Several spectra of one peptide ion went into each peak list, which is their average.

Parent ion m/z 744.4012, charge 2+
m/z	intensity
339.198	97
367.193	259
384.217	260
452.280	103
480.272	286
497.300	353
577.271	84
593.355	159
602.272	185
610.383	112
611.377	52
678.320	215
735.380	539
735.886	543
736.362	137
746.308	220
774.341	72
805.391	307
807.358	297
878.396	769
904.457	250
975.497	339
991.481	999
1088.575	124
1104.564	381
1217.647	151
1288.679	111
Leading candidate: QAALILAETTEEAK
ID confidence: 0.99
Not ruled out: none
Modified residues: none; Elemental formula: C64H110N16O24; Share of listed intensity explained: 75%; Bond coverage: 8 of 13
Ions assigned: y5 (577.271) | y6 (678.320) | y7 (807.358) | y8 (878.396) | y9 (991.481) | y10 (1104.564) | y11 (1217.647) | y12 (1288.679) | b4 (384.217) | b5 (497.300) | b6 (610.383) | b4-NH3 (367.193) | b5-NH3 (480.272) | b6-NH3 (593.355) | parent-H2O++ (735.380) | b6 13C (611.377) | parent-H2O++ 13C (735.886)

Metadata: Taxon: Zea mays. The fragmentation method was CID.